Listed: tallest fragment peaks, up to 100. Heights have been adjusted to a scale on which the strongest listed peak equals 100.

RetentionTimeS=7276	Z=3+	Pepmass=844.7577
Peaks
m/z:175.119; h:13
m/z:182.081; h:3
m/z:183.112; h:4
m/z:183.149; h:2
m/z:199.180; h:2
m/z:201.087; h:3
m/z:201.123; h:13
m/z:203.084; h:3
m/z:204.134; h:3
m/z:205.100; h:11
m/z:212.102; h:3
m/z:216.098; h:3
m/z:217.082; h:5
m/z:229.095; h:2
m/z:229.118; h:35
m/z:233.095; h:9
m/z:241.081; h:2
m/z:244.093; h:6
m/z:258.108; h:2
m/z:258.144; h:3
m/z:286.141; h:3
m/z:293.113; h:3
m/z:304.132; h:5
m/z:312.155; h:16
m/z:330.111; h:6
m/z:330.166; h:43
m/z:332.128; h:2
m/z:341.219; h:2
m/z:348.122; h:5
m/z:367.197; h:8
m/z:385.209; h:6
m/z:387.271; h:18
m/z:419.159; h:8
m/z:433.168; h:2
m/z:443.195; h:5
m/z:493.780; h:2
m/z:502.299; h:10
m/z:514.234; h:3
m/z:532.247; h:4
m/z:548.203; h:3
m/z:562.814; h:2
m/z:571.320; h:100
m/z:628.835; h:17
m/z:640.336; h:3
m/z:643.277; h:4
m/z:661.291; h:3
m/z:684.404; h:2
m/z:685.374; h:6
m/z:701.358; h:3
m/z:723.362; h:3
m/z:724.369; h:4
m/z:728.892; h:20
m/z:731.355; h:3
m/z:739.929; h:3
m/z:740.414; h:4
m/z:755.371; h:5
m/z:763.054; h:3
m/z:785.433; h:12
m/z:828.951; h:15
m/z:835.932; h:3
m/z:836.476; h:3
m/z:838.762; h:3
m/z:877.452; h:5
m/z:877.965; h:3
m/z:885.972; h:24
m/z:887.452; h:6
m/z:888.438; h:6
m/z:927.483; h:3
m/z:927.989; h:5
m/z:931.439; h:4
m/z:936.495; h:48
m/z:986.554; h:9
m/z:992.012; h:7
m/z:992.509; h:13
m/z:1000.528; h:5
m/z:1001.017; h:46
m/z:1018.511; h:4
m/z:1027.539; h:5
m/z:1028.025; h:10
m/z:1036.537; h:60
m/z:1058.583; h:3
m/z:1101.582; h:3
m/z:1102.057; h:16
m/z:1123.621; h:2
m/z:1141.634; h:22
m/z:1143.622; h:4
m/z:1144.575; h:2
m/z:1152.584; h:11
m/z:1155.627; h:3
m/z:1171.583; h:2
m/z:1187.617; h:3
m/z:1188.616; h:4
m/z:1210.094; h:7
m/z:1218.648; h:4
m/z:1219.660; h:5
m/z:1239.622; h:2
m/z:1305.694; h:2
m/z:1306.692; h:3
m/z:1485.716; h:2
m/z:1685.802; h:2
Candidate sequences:
#1 LDTMAETNSISLN[+0.9840]GPLRTDDLVR | 0.99
PTMs: deamidation on N13
Theoretical neutral mass: 2531.2537 Da
Precursor mass error: -1.0 ppm
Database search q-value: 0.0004
Fragment assignments:
mz,ion
175.119,y1
387.271,y3
502.299,y4
1141.634,y10
571.320,y10++
628.835,y11++
685.374,y12++
728.892,y13++
785.433,y14++
828.951,y15++
885.972,y16++
936.495,y17++
1001.017,y18++
1036.537,y19++
1102.057,y20++
1152.584,y21++
1210.094,y22++
229.118,b2
330.166,b3
532.247,b5
661.291,b6
1123.621,y10-H2O
877.452,y16-NH3++
927.483,y17-H2O++
927.989,y17-NH3++
992.012,y18-H2O++
992.509,y18-NH3++
1027.539,y19-H2O++
1028.025,y19-NH3++
312.155,b3-H2O
443.195,b4-H2O
514.234,b5-H2O
643.277,b6-H2O
201.123,a2
838.762,p-H2O+++
201.087,int AE
203.084,int MA
205.100,int TM-CO
216.098,int TN
217.082,int DT
233.095,int TM
286.141,int LN[+0.9840]G
304.132,int TMA
330.111,int DTM-H2O
332.128,int MAE
348.122,int DTM
419.159,int DTMA

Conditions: The study covers Homo sapiens and Mus musculus. Digestion: trypsin. Spectrometer: Q Exactive.